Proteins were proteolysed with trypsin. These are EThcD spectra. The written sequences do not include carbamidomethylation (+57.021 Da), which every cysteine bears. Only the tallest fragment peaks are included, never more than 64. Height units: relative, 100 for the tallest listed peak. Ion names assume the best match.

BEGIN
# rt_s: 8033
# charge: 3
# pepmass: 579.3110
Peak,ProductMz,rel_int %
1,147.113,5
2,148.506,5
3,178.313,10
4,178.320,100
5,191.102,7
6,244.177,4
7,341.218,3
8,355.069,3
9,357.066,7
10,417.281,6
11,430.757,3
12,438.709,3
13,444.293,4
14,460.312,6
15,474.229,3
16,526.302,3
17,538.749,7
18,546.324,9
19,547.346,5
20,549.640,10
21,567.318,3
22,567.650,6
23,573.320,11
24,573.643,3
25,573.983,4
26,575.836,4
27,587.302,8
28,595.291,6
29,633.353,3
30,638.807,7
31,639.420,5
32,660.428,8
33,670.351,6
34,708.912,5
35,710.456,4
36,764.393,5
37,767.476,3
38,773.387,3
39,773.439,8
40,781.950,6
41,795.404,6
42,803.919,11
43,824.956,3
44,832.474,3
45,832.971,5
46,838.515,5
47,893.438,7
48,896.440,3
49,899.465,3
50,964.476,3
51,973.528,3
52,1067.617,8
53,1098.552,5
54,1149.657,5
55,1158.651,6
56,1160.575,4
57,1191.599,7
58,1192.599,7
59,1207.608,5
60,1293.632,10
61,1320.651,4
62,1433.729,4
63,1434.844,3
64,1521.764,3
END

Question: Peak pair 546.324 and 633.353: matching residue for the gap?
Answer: A residue mass of 87.032, that of serine (S), matches the observed gap of 87.029.

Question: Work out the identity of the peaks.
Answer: y1 +K at 147.113, y4 +SLL at 460.312, y5 +S at 547.346, y6 +I at 660.428, y8(2+) +AE at 430.757, z2 +LK at 244.177, z4 +SL at 444.293, z9 at 973.528, z11 +SM at 1191.599, z12 +E at 1320.651, z13 +L at 1433.729, b8(2+) at 438.709, b9(2+) +A at 474.229, b10(2+) +E at 538.749, b11(2+) +I at 595.291, b12(2+) +S at 638.807, b15(2+) +SLL at 795.404, c4 at 417.281, c5 +E at 546.324, c6 +S at 633.353, c7 +M at 764.393, c8 +E at 893.438, c9 +A at 964.476, c12 +EIS at 1293.632, c15(2+) +SLL at 803.919, z14+H at 1521.764, z11 13C at 1192.599

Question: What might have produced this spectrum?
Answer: KASLESMEAEISSLLK
Match confidence: 0.99

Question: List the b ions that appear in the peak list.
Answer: b8, b9, b10, b11, b12 and b15.